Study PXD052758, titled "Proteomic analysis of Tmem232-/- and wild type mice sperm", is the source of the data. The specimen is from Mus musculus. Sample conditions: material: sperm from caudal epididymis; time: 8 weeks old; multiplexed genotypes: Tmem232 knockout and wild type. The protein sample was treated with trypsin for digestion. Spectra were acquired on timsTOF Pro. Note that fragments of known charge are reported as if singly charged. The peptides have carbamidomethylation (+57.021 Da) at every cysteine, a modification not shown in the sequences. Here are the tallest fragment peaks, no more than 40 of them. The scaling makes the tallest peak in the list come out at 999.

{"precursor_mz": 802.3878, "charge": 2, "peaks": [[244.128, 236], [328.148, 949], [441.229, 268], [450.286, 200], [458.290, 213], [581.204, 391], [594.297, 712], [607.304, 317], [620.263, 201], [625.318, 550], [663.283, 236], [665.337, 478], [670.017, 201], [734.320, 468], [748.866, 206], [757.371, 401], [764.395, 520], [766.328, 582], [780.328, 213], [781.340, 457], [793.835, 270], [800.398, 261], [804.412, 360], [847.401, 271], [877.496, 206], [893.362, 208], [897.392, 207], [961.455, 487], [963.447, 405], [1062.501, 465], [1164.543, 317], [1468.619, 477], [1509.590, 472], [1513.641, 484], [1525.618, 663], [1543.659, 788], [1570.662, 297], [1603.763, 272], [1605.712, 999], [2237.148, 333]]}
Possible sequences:
#1 [Delta:H(2)C(2)]-VSDLTTNLAEEEEK - 85%
Modified residues: an acetaldehyde adduct on the N-terminus
Error: -0.9 ppm
Protein match: Myosin-11 (Myh11, O08638)
Position in protein: 1008-1021
Organism: Mus musculus
Precursor neutral mass: 1602.761 Da
Residues whose order the peaks leave open: V1-D3, E10-K14
Peak assignments:
328.148,b3
625.318,b6-H2O
961.455,y8
734.320,y6
1062.501,y9
757.371,b7
1603.763,precursor
847.401,y7
441.229,b4
663.283,y5